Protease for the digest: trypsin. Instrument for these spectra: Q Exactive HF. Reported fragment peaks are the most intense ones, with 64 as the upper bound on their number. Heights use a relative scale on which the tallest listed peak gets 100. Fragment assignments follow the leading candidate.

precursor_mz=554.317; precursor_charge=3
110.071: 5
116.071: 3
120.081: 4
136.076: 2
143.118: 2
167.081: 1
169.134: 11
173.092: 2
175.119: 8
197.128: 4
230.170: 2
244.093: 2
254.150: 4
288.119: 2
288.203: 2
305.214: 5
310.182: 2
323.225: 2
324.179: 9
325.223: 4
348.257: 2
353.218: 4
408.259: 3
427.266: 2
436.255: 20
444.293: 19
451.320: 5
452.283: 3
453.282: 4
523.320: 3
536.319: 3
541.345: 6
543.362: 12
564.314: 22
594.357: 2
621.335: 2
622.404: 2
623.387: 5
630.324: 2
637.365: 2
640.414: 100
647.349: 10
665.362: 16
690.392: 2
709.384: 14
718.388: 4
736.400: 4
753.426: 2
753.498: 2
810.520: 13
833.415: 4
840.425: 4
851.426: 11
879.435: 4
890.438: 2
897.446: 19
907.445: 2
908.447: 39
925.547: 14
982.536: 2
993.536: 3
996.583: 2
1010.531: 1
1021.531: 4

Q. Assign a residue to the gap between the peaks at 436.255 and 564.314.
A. The two peaks differ by 128.059; this matches glutamine (Q), residue mass 128.059.

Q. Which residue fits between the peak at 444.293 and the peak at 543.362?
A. Observed difference: 99.069. Matching residue: valine (V). Residue mass: 99.068.

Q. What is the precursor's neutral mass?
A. By the relation M = (m/z − 1.00728) × 3, M is 1659.929 Da.

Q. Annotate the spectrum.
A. 169.134: int PV-CO; 173.092: int TA; 175.119: y(1); 197.128: int PV; 244.093: int ADG; 254.150: int PVG; 288.119: int TAD; 288.203: y(2); 305.214: cleaved tag; 353.218: int PVGV; 408.259: a(1); 427.266: y(4)-NH3; 436.255: b(1); 444.293: y(4); 536.319: a(2); 543.362: y(5); 564.314: b(2); 623.387: y(6)-NH3; 637.365: a(3); 640.414: y(6); 647.349: b(3)-H2O; 665.362: b(3); 718.388: b(4)-H2O; 736.400: b(4); 753.498: y(7); 810.520: y(8); 833.415: b(5)-H2O; 851.426: b(5); 890.438: b(6)-H2O; 908.447: b(6); 925.547: y(9); 993.536: a(7); 996.583: y(10); 1021.531: b(7)

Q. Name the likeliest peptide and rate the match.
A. [TMTpro]-MQTADGLPVGVLR (prob. 0.99)

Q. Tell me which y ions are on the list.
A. y1, y2, y4, y5, y6, y7, y8, y9 and y10.

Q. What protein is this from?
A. La ribonucleoprotein domain family, member 6 (Predicted) (Larp6, A6J549), residues 458 to 470.

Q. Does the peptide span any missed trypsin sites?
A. There are none.

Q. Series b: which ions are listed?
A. b1, b2, b3, b4, b5, b6 and b7.